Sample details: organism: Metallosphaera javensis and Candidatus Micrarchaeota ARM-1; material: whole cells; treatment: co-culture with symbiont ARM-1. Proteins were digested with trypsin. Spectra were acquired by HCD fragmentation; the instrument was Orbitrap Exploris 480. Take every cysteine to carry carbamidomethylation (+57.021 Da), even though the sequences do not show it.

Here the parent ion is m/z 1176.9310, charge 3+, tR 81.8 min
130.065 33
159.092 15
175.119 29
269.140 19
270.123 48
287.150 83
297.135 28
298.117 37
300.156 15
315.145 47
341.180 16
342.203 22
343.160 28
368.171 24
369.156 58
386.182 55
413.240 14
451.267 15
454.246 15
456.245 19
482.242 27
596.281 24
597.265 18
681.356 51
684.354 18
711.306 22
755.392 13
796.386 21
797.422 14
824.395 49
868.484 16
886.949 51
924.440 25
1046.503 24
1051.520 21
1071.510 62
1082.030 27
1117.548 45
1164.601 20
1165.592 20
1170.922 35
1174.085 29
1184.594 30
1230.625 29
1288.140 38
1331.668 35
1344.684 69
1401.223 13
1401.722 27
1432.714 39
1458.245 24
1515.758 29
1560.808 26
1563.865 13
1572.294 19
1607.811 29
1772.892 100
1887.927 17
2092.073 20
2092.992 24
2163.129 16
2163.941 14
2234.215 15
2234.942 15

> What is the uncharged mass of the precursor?
That works out to 3527.771 Da: (m/z − 1.00728) × 3.

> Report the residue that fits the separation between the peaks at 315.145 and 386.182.
Spacing 71.037 -> alanine (A), residue mass 71.037.

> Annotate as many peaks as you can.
[(159.092, "imm(W)"), (175.119, "y1+"), (287.150, "a2+"), (297.135, "b2-H2O+"), (298.117, "b2-NH3+"), (300.156, "int ALD"), (315.145, "b2+"), (341.180, "y5++"), (342.203, "int ILD"), (343.160, "int LDN"), (368.171, "b3-H2O+"), (369.156, "b3-NH3+"), (386.182, "b3+"), (413.240, "int DIIA"), (451.267, "y3+"), (456.245, "int LDNI"), (482.242, "b4-NH3+"), (596.281, "b5-H2O+"), (597.265, "b5-NH3+"), (681.356, "y5+"), (711.306, "b6-NH3+"), (796.386, "y6+"), (824.395, "b7-NH3+"), (886.949, "y14++"), (924.440, "y7+"), (1046.503, "y17++"), (1051.520, "b9-H2O+"), (1071.510, "y8+"), (1082.030, "y18++"), (1117.548, "y19++"), (1164.601, "b10-H2O+"), (1165.592, "b10-NH3+"), (1170.922, "precursor-H2O+++"), (1174.085, "y20++"), (1184.594, "y9+"), (1230.625, "y21++"), (1288.140, "y22++"), (1331.668, "y10+"), (1344.684, "y23++"), (1401.223, "y24++"), (1401.722, "y24++ M+1"), (1432.714, "y11+"), (1458.245, "y25++"), (1515.758, "y26++"), (1560.808, "y12+"), (1572.294, "y27++"), (1607.811, "y28++"), (1772.892, "y14+"), (1887.927, "y15+")]

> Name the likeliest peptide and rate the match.
QWALDNILDIIAAGFDPDKTFIFQDTEYIR
ID confidence: near certain

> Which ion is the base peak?
The signal at m/z 1772.892 is annotated y14+: the last 14 residues (PDKTFIFQDTEYIR), charge 1+.